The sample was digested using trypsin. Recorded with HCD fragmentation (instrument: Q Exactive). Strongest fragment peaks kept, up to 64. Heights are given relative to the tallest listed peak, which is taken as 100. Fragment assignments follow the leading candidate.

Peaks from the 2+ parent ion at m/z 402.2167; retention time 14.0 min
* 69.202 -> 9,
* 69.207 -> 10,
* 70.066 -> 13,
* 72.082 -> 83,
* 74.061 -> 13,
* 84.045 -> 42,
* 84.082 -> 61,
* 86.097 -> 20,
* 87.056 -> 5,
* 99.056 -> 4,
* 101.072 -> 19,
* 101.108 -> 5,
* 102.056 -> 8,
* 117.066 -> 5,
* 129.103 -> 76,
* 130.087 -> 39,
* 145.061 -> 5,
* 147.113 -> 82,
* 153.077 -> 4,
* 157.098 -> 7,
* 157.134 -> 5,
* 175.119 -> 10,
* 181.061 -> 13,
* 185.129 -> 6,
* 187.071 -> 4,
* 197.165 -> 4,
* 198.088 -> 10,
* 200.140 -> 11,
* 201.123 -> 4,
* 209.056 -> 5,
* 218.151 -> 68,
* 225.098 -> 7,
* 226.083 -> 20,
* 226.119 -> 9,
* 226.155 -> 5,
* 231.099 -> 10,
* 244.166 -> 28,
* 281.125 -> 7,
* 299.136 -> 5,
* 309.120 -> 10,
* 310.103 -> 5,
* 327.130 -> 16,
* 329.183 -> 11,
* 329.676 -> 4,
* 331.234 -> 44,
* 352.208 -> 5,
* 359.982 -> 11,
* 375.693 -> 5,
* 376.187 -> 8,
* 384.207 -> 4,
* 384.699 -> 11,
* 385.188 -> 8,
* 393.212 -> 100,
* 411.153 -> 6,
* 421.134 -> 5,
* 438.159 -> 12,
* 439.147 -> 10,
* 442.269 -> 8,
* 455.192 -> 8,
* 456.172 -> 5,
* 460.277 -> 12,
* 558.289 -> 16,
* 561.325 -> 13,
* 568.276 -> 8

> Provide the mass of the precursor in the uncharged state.
802.419 Da, where the mass equals 2 times (m/z − 1.00728).

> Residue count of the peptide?
Residue count: 7.

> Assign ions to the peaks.
393.212	precursor-H2O++
147.113	y1
129.103	y1-H2O
218.151	y2
84.082	imm K-NH3
331.234	y3
84.045	imm E-H2O
130.087	y1-NH3
86.097	imm L/I
226.083	b2-NH3
101.072	a1
327.130	b3-NH3
74.061	imm T
561.325	y5
460.277	y4
200.140	y2-H2O
329.183	y6-H2O++
231.099	int(TE)
102.056	imm E
455.192	b4-H2O
568.276	b5-H2O
442.269	y4-H2O
225.098	b2-H2O
185.129	int(LA)
101.108	imm K
87.056	imm N
456.172	b4-NH3
157.134	int(LA-CO)
201.123	y2-NH3
329.676	y6-NH3++

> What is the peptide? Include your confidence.
QNTELAK
Certainty: firm, 99%

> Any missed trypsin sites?
No, none.

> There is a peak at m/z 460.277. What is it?
The signal at m/z 460.277 is annotated y4: the last 4 residues (ELAK), charge 1+.

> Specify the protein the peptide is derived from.
Ribosome-binding protein 1 (Rrbp1, Q99PL5), residues 1023 to 1029 (other genes whose proteins hold it: 1).